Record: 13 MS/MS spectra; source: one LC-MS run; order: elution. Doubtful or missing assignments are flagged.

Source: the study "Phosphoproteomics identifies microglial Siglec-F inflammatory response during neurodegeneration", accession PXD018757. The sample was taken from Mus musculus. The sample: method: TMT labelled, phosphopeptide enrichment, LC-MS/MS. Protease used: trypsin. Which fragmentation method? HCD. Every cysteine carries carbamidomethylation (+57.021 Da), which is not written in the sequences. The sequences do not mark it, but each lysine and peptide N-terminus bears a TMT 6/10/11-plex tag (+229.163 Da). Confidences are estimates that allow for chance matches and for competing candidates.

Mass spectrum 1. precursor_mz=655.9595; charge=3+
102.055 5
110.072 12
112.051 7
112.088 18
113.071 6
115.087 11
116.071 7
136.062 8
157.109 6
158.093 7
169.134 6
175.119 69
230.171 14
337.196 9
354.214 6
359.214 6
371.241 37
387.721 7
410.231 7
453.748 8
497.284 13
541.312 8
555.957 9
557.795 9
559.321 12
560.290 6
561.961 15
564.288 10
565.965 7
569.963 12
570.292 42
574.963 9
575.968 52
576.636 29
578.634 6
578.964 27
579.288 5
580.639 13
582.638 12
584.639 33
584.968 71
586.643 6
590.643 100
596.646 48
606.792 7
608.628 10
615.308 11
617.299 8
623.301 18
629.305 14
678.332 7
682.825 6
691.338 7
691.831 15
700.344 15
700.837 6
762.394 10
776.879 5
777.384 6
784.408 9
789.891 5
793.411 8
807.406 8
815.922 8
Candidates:
#1 EASRESS[Phospho]RDTS[Phospho]PVR 30%
#2 EASRES[Phospho]SRDTS[Phospho]PVR 30%
#3 EAS[Phospho]RESSRDTS[Phospho]PVR 20%
Peak annotations for the first candidate: 175.119 -> y1, 371.241 -> y3, 112.088 -> immonium R-NH3, 623.301 -> parent-H3PO4^3, 230.171 -> cleaved tag, 615.308 -> b9-H3PO4^2, 557.795 -> b8-H3PO4^2, 337.196 -> b4^2, 541.312 -> y5-H3PO4, 158.093 -> y1-NH3, 359.214 -> b1, 354.214 -> y3-NH3, 157.109 -> y1-H2O, 102.055 -> immonium E

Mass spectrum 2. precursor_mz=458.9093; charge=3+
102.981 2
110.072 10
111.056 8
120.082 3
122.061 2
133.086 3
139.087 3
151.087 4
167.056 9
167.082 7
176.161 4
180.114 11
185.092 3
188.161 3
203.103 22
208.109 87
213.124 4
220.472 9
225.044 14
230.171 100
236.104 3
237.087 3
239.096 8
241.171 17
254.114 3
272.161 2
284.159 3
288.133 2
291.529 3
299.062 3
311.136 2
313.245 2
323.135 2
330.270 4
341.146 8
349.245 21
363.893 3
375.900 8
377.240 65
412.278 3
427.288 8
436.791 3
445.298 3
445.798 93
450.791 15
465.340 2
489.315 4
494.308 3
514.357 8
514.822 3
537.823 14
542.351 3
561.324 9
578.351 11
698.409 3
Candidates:
#1 FPSKSS[Phospho]PS 45%
#2 FPSKS[Phospho]SPS 30%
#3 FPS[Phospho]KSSPS 10%
Peak annotations for the first candidate: 230.171 -> cleaved tag, 377.240 -> b1, 203.103 -> y2, 349.245 -> a1, 450.791 -> b4-H2O^2, 537.823 -> b6-H3PO4^2, 561.324 -> b3, 185.092 -> y2-H2O, 542.351 -> int PSK, 494.308 -> b5-H2O^2, 120.082 -> immonium F

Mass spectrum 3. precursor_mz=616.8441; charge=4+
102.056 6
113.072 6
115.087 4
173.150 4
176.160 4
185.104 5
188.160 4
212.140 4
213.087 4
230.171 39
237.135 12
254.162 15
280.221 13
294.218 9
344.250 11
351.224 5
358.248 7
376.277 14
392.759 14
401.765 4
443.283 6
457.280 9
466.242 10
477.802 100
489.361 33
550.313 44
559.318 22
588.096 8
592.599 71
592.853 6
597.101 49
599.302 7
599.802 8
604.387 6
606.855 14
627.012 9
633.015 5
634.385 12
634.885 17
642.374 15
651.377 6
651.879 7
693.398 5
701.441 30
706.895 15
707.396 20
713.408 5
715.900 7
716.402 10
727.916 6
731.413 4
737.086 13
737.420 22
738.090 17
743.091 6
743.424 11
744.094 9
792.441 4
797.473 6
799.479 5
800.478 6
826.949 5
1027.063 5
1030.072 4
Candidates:
#1 KQS[Phospho]EADLAEPRPDLK 99%
Formula: C96[13C]12H182N24[15N]3O35P
Precursor mass error: +5.3 ppm
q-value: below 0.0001
Peak annotations: 477.802 -> y6^2, 550.313 -> b6-H3PO4^2, 230.171 -> cleaved tag, 489.361 -> y2, 701.441 -> y4, 707.396 -> b9-H3PO4^2 isotope, 634.885 -> y9^2 isotope, 642.374 -> b8-H3PO4^2, 706.895 -> b9-H3PO4^2, 376.277 -> y1, 392.759 -> b3-H3PO4^2, 606.855 -> b7-H3PO4^2, 634.385 -> y9^2, 466.242 -> int PRPD, 294.218 -> b1^2, 457.280 -> b4-H3PO4^2, 599.802 -> b6^2 isotope, 599.302 -> b6^2, 358.248 -> b2^2, 604.387 -> y3, 102.056 -> immonium E, 351.224 -> y4^2

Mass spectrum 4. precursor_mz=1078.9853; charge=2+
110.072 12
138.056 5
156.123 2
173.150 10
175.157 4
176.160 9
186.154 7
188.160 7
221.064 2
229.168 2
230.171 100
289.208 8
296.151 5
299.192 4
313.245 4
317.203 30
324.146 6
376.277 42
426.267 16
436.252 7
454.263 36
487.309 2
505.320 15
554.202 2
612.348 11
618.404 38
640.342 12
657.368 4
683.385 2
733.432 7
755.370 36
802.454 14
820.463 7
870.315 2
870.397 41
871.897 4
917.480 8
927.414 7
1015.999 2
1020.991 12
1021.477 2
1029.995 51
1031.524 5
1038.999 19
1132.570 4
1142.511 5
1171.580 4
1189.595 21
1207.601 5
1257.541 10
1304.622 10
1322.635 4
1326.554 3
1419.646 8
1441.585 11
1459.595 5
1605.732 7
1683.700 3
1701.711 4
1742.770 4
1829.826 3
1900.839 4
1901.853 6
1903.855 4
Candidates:
#1 SHWDDGTNDS[Phospho]DLEK 99%
Formula: C82[13C]8H136N21[15N]2O36P
Precursor mass error: +4.4 ppm
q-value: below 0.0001
Peak annotations: 230.171 -> cleaved tag, 1029.995 -> parent-H3PO4^2, 376.277 -> y1, 870.397 -> b5, 618.404 -> y3, 454.263 -> b2, 755.370 -> b4, 317.203 -> b1, 1189.595 -> y9-H3PO4, 426.267 -> a2, 505.320 -> y2, 802.454 -> y5-H3PO4, 640.342 -> b3, 110.072 -> immonium H, 612.348 -> a3, 1441.585 -> b11-H3PO4, 1257.541 -> b9, 1304.622 -> y10-H3PO4, 1419.646 -> y11-H3PO4, 289.208 -> a1, 917.480 -> y6-H3PO4, 1605.732 -> y12-H3PO4, 733.432 -> y4, 927.414 -> b6, 436.252 -> b2-H2O, 324.146 -> int HW, 1031.524 -> y7-H3PO4, 296.151 -> int HW-CO, 1142.511 -> b8, 871.897 -> y13-H3PO4^2, 1132.570 -> y8-H3PO4, 1683.700 -> b13-H3PO4, 1326.554 -> b10-H3PO4, 554.202 -> int HWDD, 487.309 -> y2-H2O

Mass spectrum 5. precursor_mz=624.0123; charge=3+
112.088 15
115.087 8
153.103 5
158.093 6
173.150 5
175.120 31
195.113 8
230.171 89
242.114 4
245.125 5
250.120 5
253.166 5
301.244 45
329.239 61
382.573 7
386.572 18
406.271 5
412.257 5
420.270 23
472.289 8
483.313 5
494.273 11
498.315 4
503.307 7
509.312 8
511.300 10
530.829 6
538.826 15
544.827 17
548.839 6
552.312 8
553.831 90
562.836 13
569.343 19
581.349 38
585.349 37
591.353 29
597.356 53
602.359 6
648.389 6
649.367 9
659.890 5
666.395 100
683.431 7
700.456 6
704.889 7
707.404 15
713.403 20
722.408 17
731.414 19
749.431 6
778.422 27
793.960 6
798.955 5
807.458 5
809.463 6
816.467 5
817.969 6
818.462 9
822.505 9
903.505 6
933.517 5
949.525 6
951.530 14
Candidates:
#1 VPGSLRPST[Phospho]PPPLSR 75%
#2 VPGSLRPS[Phospho]TPPPLSR 20%
Peak annotations for the first candidate: 666.395 -> y6, 553.831 -> b9-H3PO4^2, 230.171 -> cleaved tag, 329.239 -> b1, 301.244 -> a1, 175.120 -> y1, 591.353 -> parent-H3PO4^3, 420.270 -> b6^2, 569.343 -> y5, 722.408 -> y14-H3PO4^2, 112.088 -> immonium R-NH3, 511.300 -> int PGSLR, 649.367 -> y6-NH3, 822.505 -> b6-NH3, 472.289 -> y4, 195.113 -> int PP, 552.312 -> y5-NH3, 503.307 -> b8-H2O^2, 683.431 -> b5, 648.389 -> y6-H2O, 602.359 -> b10-H3PO4^2, 158.093 -> y1-NH3, 749.431 -> y7-H3PO4, 933.517 -> y9-H3PO4, 483.313 -> b3, 245.125 -> y2-NH3, 242.114 -> int PGS

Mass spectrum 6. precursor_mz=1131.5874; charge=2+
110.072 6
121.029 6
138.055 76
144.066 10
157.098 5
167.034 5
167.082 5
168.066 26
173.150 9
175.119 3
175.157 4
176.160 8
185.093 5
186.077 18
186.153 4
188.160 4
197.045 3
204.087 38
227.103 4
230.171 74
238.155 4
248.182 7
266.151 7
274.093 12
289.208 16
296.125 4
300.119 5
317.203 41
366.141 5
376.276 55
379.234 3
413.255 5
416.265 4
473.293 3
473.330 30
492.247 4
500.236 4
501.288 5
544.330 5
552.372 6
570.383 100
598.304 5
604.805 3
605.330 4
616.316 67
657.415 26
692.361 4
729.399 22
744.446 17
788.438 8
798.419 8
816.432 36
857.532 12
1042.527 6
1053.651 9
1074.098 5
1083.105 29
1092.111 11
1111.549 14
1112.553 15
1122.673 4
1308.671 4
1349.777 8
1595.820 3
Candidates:
#1 SPSDLSPES[Phospho]PVLSSPPK 99%
Formula: C91[13C]8H163N20[15N]2O35P
Precursor mass error: +0.2 ppm
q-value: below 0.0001
Peak annotations: 570.383 -> y3, 230.171 -> cleaved tag, 616.316 -> b4, 376.276 -> y1, 317.203 -> b1, 816.432 -> b6, 473.330 -> y2, 657.415 -> y4, 729.399 -> b5, 744.446 -> y5, 289.208 -> a1, 1112.553 -> b9-H3PO4 isotope, 1111.549 -> b9-H3PO4, 857.532 -> y6, 1053.651 -> y8, 788.438 -> a6, 798.419 -> b6-H2O, 552.372 -> y3-H2O, 1042.527 -> b8, 185.093 -> int PS, 167.082 -> int PS-H2O, 300.119 -> int PSD, 598.304 -> b4-H2O, 501.288 -> b3, 157.098 -> int PS-CO, 1122.673 -> y9-H3PO4, 500.236 -> int PSDLS, 227.103 -> int PE, 473.293 -> a3

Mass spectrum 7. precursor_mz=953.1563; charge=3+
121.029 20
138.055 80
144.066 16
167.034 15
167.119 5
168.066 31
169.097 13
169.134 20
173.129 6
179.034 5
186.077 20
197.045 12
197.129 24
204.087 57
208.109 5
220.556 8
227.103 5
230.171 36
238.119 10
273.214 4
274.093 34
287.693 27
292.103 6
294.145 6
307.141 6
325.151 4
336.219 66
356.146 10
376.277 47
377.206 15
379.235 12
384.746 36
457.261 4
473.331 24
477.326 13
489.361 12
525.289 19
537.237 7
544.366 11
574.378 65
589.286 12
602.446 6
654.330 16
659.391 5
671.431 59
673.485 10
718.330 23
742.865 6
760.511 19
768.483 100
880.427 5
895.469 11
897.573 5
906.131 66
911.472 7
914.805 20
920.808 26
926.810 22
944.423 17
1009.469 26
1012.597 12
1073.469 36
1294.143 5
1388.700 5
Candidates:
#1 M[Oxidation]PDEPEEPVVTVSS[Phospho]PAVPPPTK 60%
#2 M[Oxidation]PDEPEEPVVTVS[Phospho]SPAVPPPTK 20%
#3 M[Oxidation]PDEPEEPVVT[Phospho]VSSPAVPPPTK 10%
Peak annotations for the first candidate: 768.483 -> y5, 336.219 -> y4^2, 574.378 -> y3, 671.431 -> y4, 376.277 -> y1, 230.171 -> cleaved tag, 1073.469 -> b7, 384.746 -> y5^2, 287.693 -> y3^2, 1009.469 -> b7-CH4SO, 718.330 -> b4, 525.289 -> b3-CH4SO, 944.423 -> b6, 654.330 -> b4-CH4SO, 377.206 -> b1, 477.326 -> y2, 589.286 -> b3, 356.146 -> int EPE, 880.427 -> b6-CH4SO

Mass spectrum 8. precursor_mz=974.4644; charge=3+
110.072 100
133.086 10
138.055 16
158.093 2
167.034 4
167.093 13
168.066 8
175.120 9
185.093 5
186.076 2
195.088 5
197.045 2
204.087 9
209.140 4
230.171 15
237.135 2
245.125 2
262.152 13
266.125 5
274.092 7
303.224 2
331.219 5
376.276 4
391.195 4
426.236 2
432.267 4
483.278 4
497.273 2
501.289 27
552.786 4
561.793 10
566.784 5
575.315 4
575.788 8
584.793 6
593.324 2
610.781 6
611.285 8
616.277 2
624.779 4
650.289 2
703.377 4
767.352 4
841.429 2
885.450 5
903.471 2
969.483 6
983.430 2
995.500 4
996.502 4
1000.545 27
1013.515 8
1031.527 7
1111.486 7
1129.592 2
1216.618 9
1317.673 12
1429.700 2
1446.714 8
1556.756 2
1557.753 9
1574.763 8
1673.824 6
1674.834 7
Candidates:
#1 TTS[Phospho]PATDAGHVQETSEPSLQALESR 98%
Formula: C115[13C]4H195N33[15N]O49P
Precursor mass error: +2.0 ppm
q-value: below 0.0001
Peak annotations: 110.072 -> immonium H, 501.289 -> b3-H3PO4, 1000.545 -> y9, 230.171 -> cleaved tag, 262.152 -> y2, 167.093 -> int GH-CO, 1317.673 -> y12, 1557.753 -> y14-NH3, 1216.618 -> y11, 175.120 -> y1, 1446.714 -> y13, 1574.763 -> y14, 1013.515 -> b9-H3PO4, 575.788 -> b10-H3PO4^2, 1674.834 -> y15 isotope, 1111.486 -> b9, 1673.824 -> y15, 331.219 -> b1, 185.093 -> int PS, 195.088 -> int GH, 885.450 -> b7-H3PO4, 266.125 -> int AGH, 624.779 -> b10^2, 209.140 -> int HV-CO, 703.377 -> y6, 391.195 -> y3, 575.315 -> y5, 432.267 -> b2, 767.352 -> b5, 1129.592 -> y10, 983.430 -> b7, 497.273 -> int PSLQA, 1429.700 -> y13-NH3, 237.135 -> int HV, 158.093 -> y1-NH3, 426.236 -> int PSLQ, 303.224 -> a1, 245.125 -> y2-NH3, 1556.756 -> y14-H2O

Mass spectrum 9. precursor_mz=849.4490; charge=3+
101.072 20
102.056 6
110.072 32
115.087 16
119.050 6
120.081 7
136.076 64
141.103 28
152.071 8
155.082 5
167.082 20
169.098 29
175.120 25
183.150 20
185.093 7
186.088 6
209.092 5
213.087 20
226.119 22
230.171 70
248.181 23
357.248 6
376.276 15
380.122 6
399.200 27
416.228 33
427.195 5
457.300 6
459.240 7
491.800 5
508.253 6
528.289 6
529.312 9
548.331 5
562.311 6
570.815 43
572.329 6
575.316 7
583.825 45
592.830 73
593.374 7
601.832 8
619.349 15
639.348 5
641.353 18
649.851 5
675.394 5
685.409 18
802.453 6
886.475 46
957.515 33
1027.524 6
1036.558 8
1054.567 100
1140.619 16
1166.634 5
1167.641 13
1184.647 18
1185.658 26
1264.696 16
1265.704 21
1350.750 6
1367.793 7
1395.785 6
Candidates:
#1 LRLEAS[Phospho]TSDPLPAGGGSVLPGSR 50%
#2 LRLEAST[Phospho]SDPLPAGGGSVLPGSR 35%
Peak annotations for the first candidate: 1054.567 -> y12, 592.830 -> b9-H3PO4^2, 230.171 -> cleaved tag, 886.475 -> y10, 416.228 -> y4, 957.515 -> y11, 399.200 -> y4-NH3, 175.120 -> y1, 226.119 -> int PAG, 1265.704 -> y14 isotope, 1184.647 -> b9-H3PO4, 641.353 -> b10-H3PO4^2, 1264.696 -> y14, 1167.641 -> y13, 529.312 -> y5, 1036.558 -> y12-H2O, 575.316 -> y13-H2O^2, 102.056 -> immonium E, 186.088 -> int AGG, 491.800 -> b7-H3PO4^2, 427.195 -> int PAGGGS

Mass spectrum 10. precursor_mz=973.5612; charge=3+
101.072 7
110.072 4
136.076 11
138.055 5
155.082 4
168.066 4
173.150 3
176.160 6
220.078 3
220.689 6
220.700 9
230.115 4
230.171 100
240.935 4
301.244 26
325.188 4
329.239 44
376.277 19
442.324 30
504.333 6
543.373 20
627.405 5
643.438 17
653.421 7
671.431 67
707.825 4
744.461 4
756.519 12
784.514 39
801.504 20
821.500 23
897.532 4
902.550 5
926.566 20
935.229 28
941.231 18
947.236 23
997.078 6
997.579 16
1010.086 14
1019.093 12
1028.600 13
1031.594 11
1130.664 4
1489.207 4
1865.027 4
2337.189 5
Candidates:
#1 VITQIPGATS[Phospho]PGKVETPSLQK 80%
#2 VITQIPGAT[Phospho]SPGKVETPSLQK 20%
Peak annotations for the first candidate: 230.171 -> cleaved tag, 671.431 -> b4, 329.239 -> b1, 784.514 -> b5, 442.324 -> b2, 301.244 -> a1, 821.500 -> y11^2, 801.504 -> y5, 543.373 -> b3, 376.277 -> y1, 643.438 -> a4, 1019.093 -> y16-H3PO4^2, 756.519 -> a5, 1031.594 -> y7, 101.072 -> immonium Q, 653.421 -> b4-H2O, 504.333 -> y2, 902.550 -> y6, 1130.664 -> y8, 230.115 -> int TQ, 744.461 -> y9^2, 155.082 -> int PG

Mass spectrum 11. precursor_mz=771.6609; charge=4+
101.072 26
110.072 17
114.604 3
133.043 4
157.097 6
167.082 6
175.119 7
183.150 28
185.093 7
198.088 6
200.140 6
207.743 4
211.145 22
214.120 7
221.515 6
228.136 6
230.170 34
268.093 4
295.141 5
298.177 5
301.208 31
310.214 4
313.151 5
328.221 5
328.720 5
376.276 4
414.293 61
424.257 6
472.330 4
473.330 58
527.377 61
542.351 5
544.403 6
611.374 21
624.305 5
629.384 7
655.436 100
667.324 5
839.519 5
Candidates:
#1 ALIQPSQCSPLVNISGPLDHSS[Phospho]PK 85%
Formula: C126[13C]8H222N33[15N]2O43PS
Precursor mass error: +7.0 ppm
Peak annotations: 655.436 -> b4, 527.377 -> b3, 414.293 -> b2, 473.330 -> y2, 230.170 -> cleaved tag, 301.208 -> b1, 183.150 -> int PL-CO, 101.072 -> immonium Q, 211.145 -> int PL, 110.072 -> immonium H, 185.093 -> int PS, 629.384 -> y4-H3PO4, 214.120 -> int VN, 157.097 -> int PS-CO, 167.082 -> int PS-H2O, 424.257 -> int PLVN, 200.140 -> int NI-CO, 228.136 -> int NI, 298.177 -> int SPL, 542.351 -> y3-H3PO4, 295.141 -> int QPS-H2O, 839.519 -> b6, 313.151 -> int QPS, 667.324 -> y10^2, 310.214 -> int PLV, 376.276 -> y1, 133.043 -> immonium C(cam)

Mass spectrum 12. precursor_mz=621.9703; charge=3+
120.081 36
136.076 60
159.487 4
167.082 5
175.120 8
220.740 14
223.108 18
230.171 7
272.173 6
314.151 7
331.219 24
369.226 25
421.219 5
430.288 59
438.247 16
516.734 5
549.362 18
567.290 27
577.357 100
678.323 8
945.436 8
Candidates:
#1 TVFPFSYQES[Phospho]PPR 99%
Formula: C81[13C]4H124N18[15N]O26P
Precursor mass error: +4.5 ppm
Peak annotations: 577.357 -> b3, 136.076 -> immonium Y, 430.288 -> b2, 120.081 -> immonium F, 567.290 -> y5-H3PO4, 369.226 -> y3, 331.219 -> b1, 549.362 -> a3, 438.247 -> y4-H3PO4, 175.120 -> y1, 230.171 -> cleaved tag, 272.173 -> y2

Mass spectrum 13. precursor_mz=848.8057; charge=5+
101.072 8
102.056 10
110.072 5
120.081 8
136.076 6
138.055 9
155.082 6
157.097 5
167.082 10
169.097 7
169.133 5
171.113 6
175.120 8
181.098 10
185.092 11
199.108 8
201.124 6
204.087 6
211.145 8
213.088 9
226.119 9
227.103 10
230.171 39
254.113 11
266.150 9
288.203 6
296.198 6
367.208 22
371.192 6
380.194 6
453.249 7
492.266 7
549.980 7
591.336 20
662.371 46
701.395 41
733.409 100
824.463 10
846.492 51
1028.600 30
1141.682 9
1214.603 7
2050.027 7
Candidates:
#1 DFVAAIIS[Phospho]IPTPPANTPDESQPSSPSGGGGSGGT[Phospho]PNTTLR 25%
#2 DFVAAIISIPT[Phospho]PPANTPDESQPSSPSGGGGSGGT[Phospho]PNTTLR 10%
#3 DFVAAIISIPTPPANTPDESQPSS[Phospho]PSGGGGSGGT[Phospho]PNTTLR 5%
#4 DFVAAIIS[Phospho]IPTPPANTPDESQPSSPSGGGGS[Phospho]GGTPNTTLR 5%
Peak annotations for the first candidate: 733.409 -> b5, 846.492 -> b6, 662.371 -> b4, 701.395 -> y6, 230.171 -> cleaved tag, 1028.600 -> b8-H3PO4, 591.336 -> b3, 185.092 -> int PS, 181.098 -> int PT-H2O, 167.082 -> int PS-H2O, 102.056 -> immonium E, 266.150 -> int PPA, 226.119 -> int QP, 213.088 -> int PD, 1141.682 -> b9-H3PO4, 175.120 -> y1, 199.108 -> int PT, 211.145 -> int IP, 101.072 -> immonium Q, 120.081 -> immonium F, 492.266 -> b2, 169.097 -> int PA, 380.194 -> int PPAN, 171.113 -> int VA, 288.203 -> y2, 157.097 -> int PS-CO